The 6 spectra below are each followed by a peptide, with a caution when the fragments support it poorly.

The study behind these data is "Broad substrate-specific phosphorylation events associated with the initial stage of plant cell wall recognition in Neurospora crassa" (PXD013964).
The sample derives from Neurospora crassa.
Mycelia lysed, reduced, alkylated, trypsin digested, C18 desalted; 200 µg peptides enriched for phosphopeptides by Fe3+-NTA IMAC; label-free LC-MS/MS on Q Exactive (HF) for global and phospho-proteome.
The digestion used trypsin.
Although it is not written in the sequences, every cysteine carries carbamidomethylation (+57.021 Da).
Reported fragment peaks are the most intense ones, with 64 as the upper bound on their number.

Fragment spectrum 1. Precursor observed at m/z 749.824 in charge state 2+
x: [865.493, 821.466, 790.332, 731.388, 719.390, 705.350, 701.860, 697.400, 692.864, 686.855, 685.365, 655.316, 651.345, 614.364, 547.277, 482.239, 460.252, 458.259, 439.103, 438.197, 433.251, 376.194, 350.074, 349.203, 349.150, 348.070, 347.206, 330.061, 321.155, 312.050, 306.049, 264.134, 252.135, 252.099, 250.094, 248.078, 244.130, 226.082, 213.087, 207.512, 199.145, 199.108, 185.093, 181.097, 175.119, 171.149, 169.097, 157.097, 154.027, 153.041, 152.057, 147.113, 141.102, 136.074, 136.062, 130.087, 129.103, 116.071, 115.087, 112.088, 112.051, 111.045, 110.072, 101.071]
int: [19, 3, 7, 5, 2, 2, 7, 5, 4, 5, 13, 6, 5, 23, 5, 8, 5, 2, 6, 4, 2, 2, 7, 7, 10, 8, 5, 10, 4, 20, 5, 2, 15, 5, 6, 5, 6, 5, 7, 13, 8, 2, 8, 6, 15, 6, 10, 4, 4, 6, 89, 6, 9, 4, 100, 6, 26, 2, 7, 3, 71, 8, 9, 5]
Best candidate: EGT(ph)PAPAT(ph)PAVATR
Confidence: probable, 90%
Calculated monoisotopic mass: 1497.6266 Da; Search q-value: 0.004; Protein's organism: Neurospora crassa
Peak labels: y1 at 175.119 | y3 at 347.206 | y6 at 614.364 | y9(2+) at 482.239 | y7-H3PO4 at 697.400 | y7-H3PO4(2+) at 349.203 | y9-H3PO4 at 865.493 | y9-H3PO4(2+) at 433.251 | b3-H2O at 350.074 | b5-H3PO4 at 438.197 | Imm-R-NH3 at 112.088

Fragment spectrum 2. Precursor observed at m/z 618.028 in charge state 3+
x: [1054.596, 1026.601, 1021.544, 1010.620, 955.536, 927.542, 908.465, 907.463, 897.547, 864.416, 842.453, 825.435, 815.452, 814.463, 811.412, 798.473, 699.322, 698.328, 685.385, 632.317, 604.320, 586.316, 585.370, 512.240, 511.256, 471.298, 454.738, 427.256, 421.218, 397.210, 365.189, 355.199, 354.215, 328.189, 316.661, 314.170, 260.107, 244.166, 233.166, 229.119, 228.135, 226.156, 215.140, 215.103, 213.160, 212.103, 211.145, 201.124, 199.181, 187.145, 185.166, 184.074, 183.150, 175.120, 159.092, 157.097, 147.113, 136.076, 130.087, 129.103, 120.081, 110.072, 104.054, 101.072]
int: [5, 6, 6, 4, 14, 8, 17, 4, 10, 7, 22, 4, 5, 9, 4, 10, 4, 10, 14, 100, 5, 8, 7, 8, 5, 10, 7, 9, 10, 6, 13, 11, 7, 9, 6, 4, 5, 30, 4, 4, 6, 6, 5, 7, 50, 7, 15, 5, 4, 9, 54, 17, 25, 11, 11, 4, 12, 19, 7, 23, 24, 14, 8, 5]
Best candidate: RYTPNPLLVIVDVQPK
Confidence: secure, 99%
Calculated monoisotopic mass: 1851.0618 Da; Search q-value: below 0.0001; Protein's organism: Neurospora crassa
Peak labels: y1 at 147.113 | y2 at 244.166 | y4 at 471.298 | y5 at 586.316 | y6 at 685.385 | y7 at 798.473 | y8 at 897.547 | y9 at 1010.620 | b3 at 421.218 | b5 at 632.317 | b5(2+) at 316.661 | b6(2+) at 365.189 | b7 at 842.453 | b8 at 955.536 | b9 at 1054.596 | y1-H2O at 129.103 | y1-NH3 at 130.087 | y2-H2O at 226.156 | y3-H2O at 354.215 | y3-NH3 at 355.199 | b7-NH3 at 825.435 | a5 at 604.320 | a7 at 814.463 | a8 at 927.542 | int VDV at 314.170 | int IVD at 328.189 | int VIVD at 427.256 | Imm-Q at 101.072 | Imm-Y at 136.076

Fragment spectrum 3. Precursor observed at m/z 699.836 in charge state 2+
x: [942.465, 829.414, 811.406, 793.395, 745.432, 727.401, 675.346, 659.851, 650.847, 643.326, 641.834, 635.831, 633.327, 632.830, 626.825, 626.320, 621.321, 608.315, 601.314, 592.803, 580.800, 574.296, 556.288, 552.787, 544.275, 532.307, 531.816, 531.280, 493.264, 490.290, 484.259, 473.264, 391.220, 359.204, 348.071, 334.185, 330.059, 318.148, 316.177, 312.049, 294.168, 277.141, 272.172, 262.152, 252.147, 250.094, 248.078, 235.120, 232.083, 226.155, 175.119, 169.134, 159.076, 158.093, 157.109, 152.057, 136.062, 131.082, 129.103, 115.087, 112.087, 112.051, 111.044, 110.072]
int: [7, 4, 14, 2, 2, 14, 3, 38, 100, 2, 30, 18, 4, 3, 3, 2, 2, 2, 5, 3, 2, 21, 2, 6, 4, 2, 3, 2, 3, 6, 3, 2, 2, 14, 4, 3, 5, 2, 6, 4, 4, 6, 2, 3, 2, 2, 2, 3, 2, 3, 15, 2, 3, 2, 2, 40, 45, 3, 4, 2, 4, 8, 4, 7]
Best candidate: VPHRPAS(ph)PSQSR
Confidence: secure, 99%
Calculated monoisotopic mass: 1397.6565 Da; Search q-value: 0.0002; Protein's organism: Neurospora crassa
Peak labels: y1 at 175.119 | y2 at 262.152 | y5 at 574.296 | b3 at 334.185 | b4 at 490.290 | y1-H2O at 157.109 | y1-NH3 at 158.093 | y5-H2O at 556.288 | y8-H3PO4 at 811.406 | y9-H3PO4(2+) at 484.259 | y10-H3PO4(2+) at 552.787 | y11-H3PO4(2+) at 601.314 | b3-H2O at 316.177 | b4-NH3 at 473.264 | b7-H3PO4 at 727.401 | a2 at 169.134 | parent-H3PO4(2+) at 650.847 | int PH at 235.120 | int HR at 294.168 | int PHR at 391.220 | Imm-H at 110.072 | Imm-R-NH3 at 112.087

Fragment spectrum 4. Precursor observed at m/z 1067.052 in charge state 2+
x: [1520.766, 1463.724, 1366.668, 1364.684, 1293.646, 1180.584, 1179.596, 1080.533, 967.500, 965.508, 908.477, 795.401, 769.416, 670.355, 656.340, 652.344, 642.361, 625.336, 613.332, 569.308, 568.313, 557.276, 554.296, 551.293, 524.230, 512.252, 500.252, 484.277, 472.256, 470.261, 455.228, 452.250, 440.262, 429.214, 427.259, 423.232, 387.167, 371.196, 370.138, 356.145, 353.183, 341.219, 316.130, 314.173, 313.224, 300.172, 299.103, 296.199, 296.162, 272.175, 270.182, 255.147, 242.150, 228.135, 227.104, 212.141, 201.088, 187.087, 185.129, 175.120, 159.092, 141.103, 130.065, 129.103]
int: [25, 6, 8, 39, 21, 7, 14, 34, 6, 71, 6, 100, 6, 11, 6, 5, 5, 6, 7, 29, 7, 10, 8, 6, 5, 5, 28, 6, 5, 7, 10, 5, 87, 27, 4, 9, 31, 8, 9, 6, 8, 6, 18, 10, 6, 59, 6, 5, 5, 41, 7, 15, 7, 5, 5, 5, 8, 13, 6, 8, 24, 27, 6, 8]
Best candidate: LWEALGVANVDGLPEEPAPR
Confidence: secure, 99%
Calculated monoisotopic mass: 2132.0902 Da; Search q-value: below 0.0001; Protein's organism: Neurospora crassa
Peak labels: y1 at 175.120 | y2 at 272.175 | y4 at 440.262 | y5 at 569.308 | y7 at 795.401 | y8 at 908.477 | y9 at 965.508 | y10 at 1080.533 | y11 at 1179.596 | y12 at 1293.646 | y13 at 1364.684 | y14 at 1463.724 | y15 at 1520.766 | b2 at 300.172 | b3 at 429.214 | b4 at 500.252 | b5 at 613.332 | b6 at 670.355 | b7 at 769.416 | y2-NH3 at 255.147 | y4-NH3 at 423.232 | y5-H2O at 551.293 | b6-H2O at 652.344 | a4 at 472.256 | a6 at 642.361 | int AL at 185.129 | int EA at 201.088 | int PE at 227.104 | int GVA at 228.135 | int ALG at 242.150 | int LGV at 270.182 | int EAL-H2O at 296.162 | int EAL at 314.173 | int WE at 316.130 | int ALGV at 341.219 | int PEE at 356.145 | int EALG at 371.196 | int WEA at 387.167 | Imm-W at 159.092

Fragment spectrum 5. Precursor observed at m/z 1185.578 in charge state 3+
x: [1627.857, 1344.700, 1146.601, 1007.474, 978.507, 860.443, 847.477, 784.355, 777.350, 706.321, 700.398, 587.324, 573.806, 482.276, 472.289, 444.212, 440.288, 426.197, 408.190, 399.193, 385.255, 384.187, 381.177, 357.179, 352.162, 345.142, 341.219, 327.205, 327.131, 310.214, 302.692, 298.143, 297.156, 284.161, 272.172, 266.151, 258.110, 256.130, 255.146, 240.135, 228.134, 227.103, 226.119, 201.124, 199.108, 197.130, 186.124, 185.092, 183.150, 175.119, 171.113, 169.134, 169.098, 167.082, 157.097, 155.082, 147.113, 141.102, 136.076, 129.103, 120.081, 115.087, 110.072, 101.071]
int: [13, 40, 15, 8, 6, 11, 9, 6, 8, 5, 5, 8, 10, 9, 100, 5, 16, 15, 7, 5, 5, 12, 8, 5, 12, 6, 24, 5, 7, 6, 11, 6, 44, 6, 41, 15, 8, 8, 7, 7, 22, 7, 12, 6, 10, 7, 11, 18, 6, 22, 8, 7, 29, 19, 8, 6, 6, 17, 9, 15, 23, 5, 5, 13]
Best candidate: QESVPQGS(ph)PEQAILSPAQPSVPTPAMFIDPSLR
Confidence: favoured, 70%
Runners-up: QESVPQGSPEQAILS(ph)PAQPSVPTPAMFIDPSLR (outside chance, 20%)
Protein's organism: Neurospora crassa
Peak labels (best match): y1 at 175.119 | y4 at 472.289 | y5 at 587.324 | y6 at 700.398 | y7 at 847.477 | y8 at 978.507 | y10 at 1146.601 | y10(2+) at 573.806 | y12 at 1344.700 | y15 at 1627.857 | b2 at 258.110 | b3 at 345.142 | b4 at 444.212 | y4-NH3(2+) at 228.134 | b3-H2O at 327.131 | b4-H2O at 426.197 | a1 at 101.071 | int SPA at 256.130 | int SVP-H2O at 266.151 | int SVP at 284.161 | int PAQ at 297.156 | int SPAQ at 384.187 | Imm-F at 120.081

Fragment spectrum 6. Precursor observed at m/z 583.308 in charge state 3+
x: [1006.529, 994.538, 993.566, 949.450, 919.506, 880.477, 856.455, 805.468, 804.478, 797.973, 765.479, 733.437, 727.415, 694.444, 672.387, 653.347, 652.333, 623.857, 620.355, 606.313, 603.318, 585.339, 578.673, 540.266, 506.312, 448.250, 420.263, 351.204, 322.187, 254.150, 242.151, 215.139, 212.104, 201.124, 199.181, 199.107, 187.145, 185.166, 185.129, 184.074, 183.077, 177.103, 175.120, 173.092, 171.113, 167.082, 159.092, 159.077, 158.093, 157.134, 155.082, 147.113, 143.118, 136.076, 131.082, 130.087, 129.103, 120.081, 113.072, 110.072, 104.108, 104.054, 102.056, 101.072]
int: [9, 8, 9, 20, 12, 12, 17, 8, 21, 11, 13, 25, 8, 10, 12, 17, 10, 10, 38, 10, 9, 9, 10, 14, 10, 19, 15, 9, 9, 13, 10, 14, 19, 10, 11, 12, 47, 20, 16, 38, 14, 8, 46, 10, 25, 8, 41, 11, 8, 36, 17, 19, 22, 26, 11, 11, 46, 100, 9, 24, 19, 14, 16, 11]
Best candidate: EAGFPPGVINIINGHGR
Confidence: probable, 90%
Calculated monoisotopic mass: 1746.9166 Da; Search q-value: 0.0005; Protein's organism: Neurospora crassa
Peak labels: y1 at 175.120 | y5 at 540.266 | y6 at 653.347 | y8 at 880.477 | y9 at 993.566 | y12(2+) at 623.857 | y13(2+) at 672.387 | y1-NH3 at 158.093 | b2-H2O at 183.077 | a1 at 102.056 | a2 at 173.092 | int PGV at 254.150 | int PPGV at 351.204 | Imm-H at 110.072 | Imm-F at 120.081